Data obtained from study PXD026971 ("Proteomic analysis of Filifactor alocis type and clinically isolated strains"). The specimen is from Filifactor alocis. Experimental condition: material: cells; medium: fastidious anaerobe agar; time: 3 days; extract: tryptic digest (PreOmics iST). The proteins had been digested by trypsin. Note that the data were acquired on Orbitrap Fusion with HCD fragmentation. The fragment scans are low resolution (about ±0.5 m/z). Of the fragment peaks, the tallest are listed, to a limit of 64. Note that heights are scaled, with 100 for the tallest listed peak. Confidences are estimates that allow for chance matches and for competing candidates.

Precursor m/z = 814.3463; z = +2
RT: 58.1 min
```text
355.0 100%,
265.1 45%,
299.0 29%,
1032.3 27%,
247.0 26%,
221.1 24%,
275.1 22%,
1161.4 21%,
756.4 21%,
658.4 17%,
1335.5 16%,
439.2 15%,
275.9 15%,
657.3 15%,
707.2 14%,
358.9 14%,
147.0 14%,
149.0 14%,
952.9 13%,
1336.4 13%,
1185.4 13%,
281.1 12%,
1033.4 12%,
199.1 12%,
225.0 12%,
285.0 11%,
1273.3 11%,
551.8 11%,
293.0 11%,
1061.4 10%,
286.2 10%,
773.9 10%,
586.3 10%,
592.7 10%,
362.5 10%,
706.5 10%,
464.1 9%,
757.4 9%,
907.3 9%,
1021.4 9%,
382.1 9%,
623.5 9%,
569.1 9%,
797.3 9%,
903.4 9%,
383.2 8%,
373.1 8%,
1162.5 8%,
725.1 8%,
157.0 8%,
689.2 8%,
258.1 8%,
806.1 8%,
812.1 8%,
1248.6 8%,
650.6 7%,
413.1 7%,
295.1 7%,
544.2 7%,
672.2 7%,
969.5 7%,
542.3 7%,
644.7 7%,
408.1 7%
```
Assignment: EYSSEEM[Oxidation]VAFYEK 0.99
Chemical formula: C72H102N14O27S
Calculated monoisotopic mass: 1626.6760 Da
Precursor mass error: +1.3 ppm
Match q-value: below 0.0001
Source protein: Enolase (eno, D6GSK6)
Measured neutral mass: 1626.678 Da
What each peak is: 147.0 y(1), 258.1 y(2)-H2O, 265.1 a(2), 275.1 b(2)-H2O, 293.0 b(2), 439.2 y(3), 586.3 y(4), 657.3 y(5), 707.2 b(6)-H2O, 725.1 b(6), 756.4 y(6), 757.4 y(6)+i, 806.1 p-NH3(2+), 903.4 y(7), 1032.3 y(8), 1033.4 y(8)+i, 1161.4 y(9), 1162.5 y(9)+i, 1248.6 y(10), 1335.5 y(11), 1336.4 y(11)+i